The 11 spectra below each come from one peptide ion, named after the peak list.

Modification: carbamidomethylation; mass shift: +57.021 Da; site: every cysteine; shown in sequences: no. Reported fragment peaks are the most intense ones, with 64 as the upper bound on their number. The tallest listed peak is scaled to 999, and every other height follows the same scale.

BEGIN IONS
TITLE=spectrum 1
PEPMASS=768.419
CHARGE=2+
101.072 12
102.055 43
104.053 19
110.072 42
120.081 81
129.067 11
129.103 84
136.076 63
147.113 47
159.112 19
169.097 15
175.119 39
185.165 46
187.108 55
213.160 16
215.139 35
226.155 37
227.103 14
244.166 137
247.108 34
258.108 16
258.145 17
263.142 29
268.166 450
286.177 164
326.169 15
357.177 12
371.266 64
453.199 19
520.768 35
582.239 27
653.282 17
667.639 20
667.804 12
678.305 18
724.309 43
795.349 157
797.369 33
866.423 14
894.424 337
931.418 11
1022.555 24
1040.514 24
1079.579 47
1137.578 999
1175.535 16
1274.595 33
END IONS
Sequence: VSVIPPEEEAAAVPK
ID confidence: fairly high
Fragment annotation: E immonium = 102.055; y(1)-H2O = 129.103; y(1) = 147.113; a(2) = 159.112; b(2)-H2O = 169.097; int VI-CO = 185.165; b(2) = 187.108; int VI = 213.160; y(2)-H2O = 226.155; int PE = 227.103; y(2) = 244.166; b(3)-H2O = 268.166; b(3) = 286.177; int PPEE = 453.199; y(10)²⁺ = 520.768; int PPEEE = 582.239; int PPEEEA = 653.282; y(11) = 1137.578

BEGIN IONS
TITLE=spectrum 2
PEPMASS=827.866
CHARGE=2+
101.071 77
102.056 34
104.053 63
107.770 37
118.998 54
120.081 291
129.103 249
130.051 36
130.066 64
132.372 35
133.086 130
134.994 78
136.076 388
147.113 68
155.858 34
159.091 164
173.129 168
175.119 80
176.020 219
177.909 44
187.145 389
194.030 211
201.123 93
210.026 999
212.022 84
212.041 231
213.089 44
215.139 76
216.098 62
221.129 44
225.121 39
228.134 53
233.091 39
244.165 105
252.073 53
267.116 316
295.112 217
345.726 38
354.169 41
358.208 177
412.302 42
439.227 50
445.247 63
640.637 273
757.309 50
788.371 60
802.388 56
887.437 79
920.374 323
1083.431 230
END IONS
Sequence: TLEDLYYYVCCR
ID confidence: fairly high
Fragment annotation: E immonium = 102.056; Y immonium = 136.076; y(1) = 175.119; a(2) = 187.145; b(2) = 215.139; y(5) = 757.309; y(6) = 920.374; y(7) = 1083.431

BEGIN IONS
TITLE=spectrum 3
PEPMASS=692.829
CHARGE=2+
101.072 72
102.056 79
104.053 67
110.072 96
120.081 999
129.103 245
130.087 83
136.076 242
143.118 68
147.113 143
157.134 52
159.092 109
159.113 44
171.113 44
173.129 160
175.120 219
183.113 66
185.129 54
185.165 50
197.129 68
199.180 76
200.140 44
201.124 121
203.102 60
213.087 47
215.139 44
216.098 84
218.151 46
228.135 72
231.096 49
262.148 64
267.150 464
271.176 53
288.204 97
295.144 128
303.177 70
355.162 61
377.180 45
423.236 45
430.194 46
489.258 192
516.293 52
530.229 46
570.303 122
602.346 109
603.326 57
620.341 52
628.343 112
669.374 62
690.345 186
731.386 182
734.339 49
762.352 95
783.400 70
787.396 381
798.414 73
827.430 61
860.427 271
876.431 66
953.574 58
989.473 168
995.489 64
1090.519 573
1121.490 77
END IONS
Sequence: FFTEEELGAWR
ID confidence: high
Fragment annotation: E immonium = 102.056; F immonium = 120.081; int LG-CO = 143.118; W immonium = 159.092; int LG = 171.113; y(1) = 175.120; int TE-CO = 203.102; int TE-H2O = 213.087; int TE = 231.096; a(2) = 267.150; b(2) = 295.144; y(4) = 489.258; y(5) = 602.346; y(6) = 731.386; y(7) = 860.427; y(8) = 989.473; y(9) = 1090.519

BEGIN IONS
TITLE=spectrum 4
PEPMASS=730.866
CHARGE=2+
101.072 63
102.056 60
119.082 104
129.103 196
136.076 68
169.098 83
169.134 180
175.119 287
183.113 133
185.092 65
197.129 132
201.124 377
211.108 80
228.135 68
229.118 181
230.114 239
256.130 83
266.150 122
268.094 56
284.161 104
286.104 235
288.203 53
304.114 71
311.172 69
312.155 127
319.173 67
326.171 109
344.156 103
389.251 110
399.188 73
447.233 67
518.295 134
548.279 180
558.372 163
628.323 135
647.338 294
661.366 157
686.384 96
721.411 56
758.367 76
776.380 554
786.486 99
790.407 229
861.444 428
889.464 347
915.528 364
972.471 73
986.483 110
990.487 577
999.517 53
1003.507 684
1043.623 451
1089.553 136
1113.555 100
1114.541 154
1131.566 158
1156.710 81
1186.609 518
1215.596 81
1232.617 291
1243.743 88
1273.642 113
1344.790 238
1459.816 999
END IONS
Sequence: EVTQNLEEETLR
ID confidence: high
Fragment annotation: Q immonium = 101.072; a(1) = 102.056; y(1) = 175.119; a(2) = 201.124; b(2)-H2O = 211.108; b(2) = 229.118; y(2) = 288.203; b(3)-H2O = 312.155; int TQN = 344.156; y(3) = 389.251; y(4) = 518.295; y(5) = 647.338; y(6)-H2O = 758.367; y(6) = 776.380; y(7) = 889.464; y(8)-NH3 = 986.483; y(8) = 1003.507; y(9)-H2O = 1113.555; y(9)-NH3 = 1114.541; y(9) = 1131.566; y(10)-NH3 = 1215.596; y(10) = 1232.617

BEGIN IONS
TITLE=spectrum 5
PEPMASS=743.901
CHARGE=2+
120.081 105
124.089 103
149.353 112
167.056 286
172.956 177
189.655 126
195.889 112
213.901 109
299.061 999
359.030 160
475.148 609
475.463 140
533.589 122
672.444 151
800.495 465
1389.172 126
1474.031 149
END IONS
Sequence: (pyro)-QTDM(ox)LVQLLSAIR
ID confidence: fairly high
Fragment annotation: b(4) = 475.148; y(6) = 672.444; y(7) = 800.495

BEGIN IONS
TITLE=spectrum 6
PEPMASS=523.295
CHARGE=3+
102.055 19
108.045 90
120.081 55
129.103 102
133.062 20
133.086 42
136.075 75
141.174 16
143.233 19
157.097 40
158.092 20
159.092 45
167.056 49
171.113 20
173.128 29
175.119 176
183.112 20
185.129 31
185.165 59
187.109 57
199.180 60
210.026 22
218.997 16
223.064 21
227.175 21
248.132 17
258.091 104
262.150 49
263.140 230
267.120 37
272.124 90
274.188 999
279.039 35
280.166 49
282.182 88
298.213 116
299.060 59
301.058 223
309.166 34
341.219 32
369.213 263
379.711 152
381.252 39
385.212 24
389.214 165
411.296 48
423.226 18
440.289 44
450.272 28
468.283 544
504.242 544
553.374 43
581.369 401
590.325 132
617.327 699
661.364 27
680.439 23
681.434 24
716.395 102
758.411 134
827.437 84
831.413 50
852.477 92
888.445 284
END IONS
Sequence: SPIAVIVGDVLDDVR
ID confidence: high
Fragment annotation: a(2) = 157.097; y(1)-NH3 = 158.092; int AV = 171.113; y(1) = 175.119; int IA = 185.129; int VGD = 272.124; y(2) = 274.188; b(3)-H2O = 280.166; int PIA = 282.182; y(5)²⁺ = 309.166; a(4) = 341.219; b(4) = 369.213; int PIAV = 381.252; int IVGD = 385.212; y(3) = 389.214; a(5) = 440.289; b(5)-H2O = 450.272; b(5) = 468.283; y(4) = 504.242; a(6) = 553.374; b(6) = 581.369; y(5) = 617.327; b(7) = 680.439; y(6) = 716.395; y(7) = 831.413; b(9) = 852.477; y(8) = 888.445

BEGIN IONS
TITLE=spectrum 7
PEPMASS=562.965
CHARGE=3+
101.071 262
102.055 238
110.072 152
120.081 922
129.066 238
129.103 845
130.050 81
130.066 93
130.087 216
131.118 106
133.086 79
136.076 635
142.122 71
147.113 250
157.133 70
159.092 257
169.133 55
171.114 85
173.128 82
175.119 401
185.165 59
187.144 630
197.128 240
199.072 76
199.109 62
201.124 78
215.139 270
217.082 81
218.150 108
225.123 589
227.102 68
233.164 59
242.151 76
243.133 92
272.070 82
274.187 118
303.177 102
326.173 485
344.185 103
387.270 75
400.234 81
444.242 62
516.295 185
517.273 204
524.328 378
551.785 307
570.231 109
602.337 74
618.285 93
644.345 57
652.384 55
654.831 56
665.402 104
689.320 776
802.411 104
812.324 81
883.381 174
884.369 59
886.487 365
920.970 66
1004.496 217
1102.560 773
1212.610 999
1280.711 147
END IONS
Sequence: (ac)-SLTLQSESFQHIVR
ID confidence: high
Fragment annotation: Q immonium = 101.071; a(1) = 102.055; H immonium = 110.072; F immonium = 120.081; b(1) = 130.050; y(1) = 175.119; int SE-H2O = 199.072; a(2) = 215.139; int SE = 217.082; b(2)-H2O = 225.123; int LQ = 242.151; b(2) = 243.133; y(2) = 274.187; b(3)-H2O = 326.173; b(3) = 344.185; y(3) = 387.270; y(6)²⁺ = 400.234; y(4) = 524.328; y(9)²⁺ = 551.785; y(5) = 652.384; y(7) = 886.487; y(9) = 1102.560; y(10)-H2O = 1212.610

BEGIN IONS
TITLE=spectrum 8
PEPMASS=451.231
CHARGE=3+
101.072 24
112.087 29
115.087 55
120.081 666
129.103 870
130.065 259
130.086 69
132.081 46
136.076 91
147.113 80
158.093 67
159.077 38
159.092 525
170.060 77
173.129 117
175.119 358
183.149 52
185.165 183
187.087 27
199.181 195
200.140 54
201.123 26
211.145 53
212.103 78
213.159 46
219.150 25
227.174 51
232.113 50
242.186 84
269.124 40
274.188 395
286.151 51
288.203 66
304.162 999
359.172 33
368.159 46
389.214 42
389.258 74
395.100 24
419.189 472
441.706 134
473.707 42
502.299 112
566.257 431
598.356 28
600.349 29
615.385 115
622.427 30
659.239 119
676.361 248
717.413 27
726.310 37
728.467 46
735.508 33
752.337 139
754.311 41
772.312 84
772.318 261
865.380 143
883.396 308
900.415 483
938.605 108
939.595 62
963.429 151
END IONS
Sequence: LKFPNWFDER
ID confidence: high
Fragment annotation: R-NH3 immonium = 112.087; F immonium = 120.081; y(1)-NH3 = 158.093; W immonium = 159.092; y(1) = 175.119; int PN = 212.103; b(2) = 242.186; y(2)-H2O = 286.151; y(2) = 304.162; int FPN = 359.172; y(5)-NH3²⁺ = 368.159; b(3) = 389.258; y(3) = 419.189; y(7)-NH3²⁺ = 473.707; y(4) = 566.257; b(5) = 600.349; y(5) = 752.337; y(7) = 963.429

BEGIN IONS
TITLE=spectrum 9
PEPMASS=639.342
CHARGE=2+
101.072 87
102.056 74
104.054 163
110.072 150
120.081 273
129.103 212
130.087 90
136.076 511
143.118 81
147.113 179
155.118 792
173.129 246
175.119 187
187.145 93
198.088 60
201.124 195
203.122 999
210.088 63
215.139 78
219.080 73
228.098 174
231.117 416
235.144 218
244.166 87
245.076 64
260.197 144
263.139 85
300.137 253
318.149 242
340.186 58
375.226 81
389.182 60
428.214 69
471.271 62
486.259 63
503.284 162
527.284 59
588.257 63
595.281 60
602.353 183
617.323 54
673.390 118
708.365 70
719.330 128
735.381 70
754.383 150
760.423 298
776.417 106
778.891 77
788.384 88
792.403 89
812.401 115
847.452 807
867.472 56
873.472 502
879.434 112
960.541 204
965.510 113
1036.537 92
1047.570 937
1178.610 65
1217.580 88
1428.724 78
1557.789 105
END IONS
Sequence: VMSLSSAVQDIK
ID confidence: high
Fragment annotation: Q immonium = 101.072; M immonium = 104.054; y(1)-H2O = 129.103; y(1)-NH3 = 130.087; y(1) = 147.113; int SL-CO = 173.129; int SL = 201.124; a(2) = 203.122; int MS = 219.080; b(2) = 231.117; y(2) = 260.197; b(3)-H2O = 300.137; b(3) = 318.149; y(3) = 375.226; y(4)-NH3 = 486.259; y(4) = 503.284; y(5) = 602.353; y(6) = 673.390; y(7) = 760.423; y(8) = 847.452; y(9) = 960.541; y(10) = 1047.570; y(11) = 1178.610

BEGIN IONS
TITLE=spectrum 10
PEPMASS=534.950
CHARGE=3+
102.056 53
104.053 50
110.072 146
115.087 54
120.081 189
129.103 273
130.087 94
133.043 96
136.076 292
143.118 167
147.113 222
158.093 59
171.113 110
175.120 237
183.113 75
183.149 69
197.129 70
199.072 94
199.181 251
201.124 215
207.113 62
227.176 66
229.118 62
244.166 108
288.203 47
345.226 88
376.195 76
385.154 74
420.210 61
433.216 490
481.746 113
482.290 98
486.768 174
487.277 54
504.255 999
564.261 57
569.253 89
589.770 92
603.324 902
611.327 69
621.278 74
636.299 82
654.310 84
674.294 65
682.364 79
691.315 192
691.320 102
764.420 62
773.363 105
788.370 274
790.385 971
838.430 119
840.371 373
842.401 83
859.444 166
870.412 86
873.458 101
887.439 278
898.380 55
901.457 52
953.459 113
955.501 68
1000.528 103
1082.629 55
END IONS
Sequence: VPVGHADNPLVAGGSGR
ID confidence: high
Fragment annotation: H immonium = 110.072; int VA-CO = 143.118; y(1)-NH3 = 158.093; int VA = 171.113; y(1) = 175.120; b(2) = 197.129; y(4) = 376.195; y(5) = 433.216; y(6) = 504.255; y(7) = 603.324; b(8)-NH3 = 773.363; b(8) = 790.385; a(9) = 859.444; b(9)-NH3 = 870.412; b(9) = 887.439; b(10) = 1000.528

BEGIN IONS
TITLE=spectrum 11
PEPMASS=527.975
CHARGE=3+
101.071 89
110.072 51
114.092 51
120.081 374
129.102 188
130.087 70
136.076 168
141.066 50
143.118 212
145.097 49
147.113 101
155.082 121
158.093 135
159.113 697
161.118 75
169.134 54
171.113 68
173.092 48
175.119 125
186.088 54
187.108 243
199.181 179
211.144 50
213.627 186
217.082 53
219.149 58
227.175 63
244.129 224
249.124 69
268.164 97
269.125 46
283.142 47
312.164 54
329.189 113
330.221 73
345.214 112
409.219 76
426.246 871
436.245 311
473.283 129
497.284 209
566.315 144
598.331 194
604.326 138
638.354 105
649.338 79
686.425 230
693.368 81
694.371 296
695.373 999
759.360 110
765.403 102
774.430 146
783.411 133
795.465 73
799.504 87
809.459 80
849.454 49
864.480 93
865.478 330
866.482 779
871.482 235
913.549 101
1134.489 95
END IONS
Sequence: KPLVTFIGGATAPPGR
ID confidence: high
Fragment annotation: F immonium = 120.081; y(1)-NH3 = 158.093; b(3)-H2O²⁺ = 161.118; y(1) = 175.119; int GGA = 186.088; b(4)-NH3²⁺ = 211.144; y(4)²⁺ = 213.627; int ATA = 244.129; y(3)-NH3 = 312.164; y(4)-NH3 = 409.219; y(4) = 426.246; y(5) = 497.284; y(6) = 598.331; b(6) = 686.425; y(9)-H2O = 765.403; y(9) = 783.411; b(7) = 799.504; b(9) = 913.549

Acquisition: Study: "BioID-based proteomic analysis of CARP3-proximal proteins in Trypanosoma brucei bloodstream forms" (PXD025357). Taxon: Trypanosoma brucei. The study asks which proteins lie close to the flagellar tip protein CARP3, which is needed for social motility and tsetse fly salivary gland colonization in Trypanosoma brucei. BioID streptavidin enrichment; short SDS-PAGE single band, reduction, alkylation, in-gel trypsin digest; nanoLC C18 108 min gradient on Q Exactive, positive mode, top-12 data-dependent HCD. The digesting enzyme was trypsin. Measurements were performed with Q Exactive as the instrument. The peak lists were processed by MaxQuant, which moves fragments of known charge to their 1+ m/z.